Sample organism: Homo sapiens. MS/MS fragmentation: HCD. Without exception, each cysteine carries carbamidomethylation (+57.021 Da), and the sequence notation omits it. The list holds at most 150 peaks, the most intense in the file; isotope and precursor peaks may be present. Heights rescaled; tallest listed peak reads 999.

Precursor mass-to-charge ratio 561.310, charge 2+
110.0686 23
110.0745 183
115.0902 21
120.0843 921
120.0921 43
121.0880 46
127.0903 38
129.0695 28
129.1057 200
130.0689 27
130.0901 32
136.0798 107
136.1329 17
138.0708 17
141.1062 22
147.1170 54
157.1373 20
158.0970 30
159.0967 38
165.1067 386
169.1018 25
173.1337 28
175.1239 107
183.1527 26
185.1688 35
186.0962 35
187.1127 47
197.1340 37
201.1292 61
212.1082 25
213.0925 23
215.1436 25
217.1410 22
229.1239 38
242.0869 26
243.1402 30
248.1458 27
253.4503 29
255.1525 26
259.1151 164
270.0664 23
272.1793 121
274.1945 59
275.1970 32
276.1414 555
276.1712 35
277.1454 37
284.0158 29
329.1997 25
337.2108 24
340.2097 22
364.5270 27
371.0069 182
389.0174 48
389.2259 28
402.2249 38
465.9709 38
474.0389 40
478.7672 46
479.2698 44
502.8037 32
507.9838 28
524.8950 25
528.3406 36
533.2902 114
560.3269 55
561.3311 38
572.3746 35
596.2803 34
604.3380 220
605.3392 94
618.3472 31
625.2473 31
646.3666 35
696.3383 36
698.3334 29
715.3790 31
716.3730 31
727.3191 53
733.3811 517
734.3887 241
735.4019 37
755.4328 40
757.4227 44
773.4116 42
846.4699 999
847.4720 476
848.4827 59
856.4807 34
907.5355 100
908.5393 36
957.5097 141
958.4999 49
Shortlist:
#1 M[+15.9949]KLKSNQTR, 50%
#2 anything else, 50%
Precursor neutral mass: 1120.605 Da
Marked peaks:
* 248.1458 = a2
* 259.1151 = b2-17
* 276.1414 = b2
* 276.1712 = y2
* 277.1454 = b2 isotope
* 389.2259 = b3
* 604.3380 = b5
* 605.3392 = b5 isotope
* 715.3790 = y6-18
* 716.3730 = y6-17
* 733.3811 = y6
* 734.3887 = y6 isotope
* 846.4699 = y7
* 847.4720 = y7 isotope
* 848.4827 = y7 2nd isotope